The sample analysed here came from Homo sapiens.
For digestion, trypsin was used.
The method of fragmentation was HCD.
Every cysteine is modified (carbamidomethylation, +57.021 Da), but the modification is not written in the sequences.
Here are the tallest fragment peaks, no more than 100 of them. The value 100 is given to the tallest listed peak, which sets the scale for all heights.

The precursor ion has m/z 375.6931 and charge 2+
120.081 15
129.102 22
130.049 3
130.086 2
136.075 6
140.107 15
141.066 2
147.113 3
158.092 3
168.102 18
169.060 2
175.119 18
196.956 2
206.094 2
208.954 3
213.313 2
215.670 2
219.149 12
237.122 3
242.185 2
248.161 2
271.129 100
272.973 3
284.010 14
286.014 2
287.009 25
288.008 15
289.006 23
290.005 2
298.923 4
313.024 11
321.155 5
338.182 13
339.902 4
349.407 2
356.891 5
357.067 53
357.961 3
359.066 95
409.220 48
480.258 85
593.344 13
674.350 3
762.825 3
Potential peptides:
#1 [Acetyl]-DIAAYR [high]
Mods: acetylation on the N-terminus | Calculated mass: 749.3708 Da | Explained intensity: 44% | Cleavages seen: 5 of 5 | Observed mass: 749.372 Da | Order not shown by the fragments: none
Peak assignments:
mz,ion
130.049,a1
136.075,Imm-Y
158.092,y1-NH3
175.119,y1
271.129,b2
321.155,y2-NH3
338.182,y2
409.220,y3
480.258,y4
593.344,y5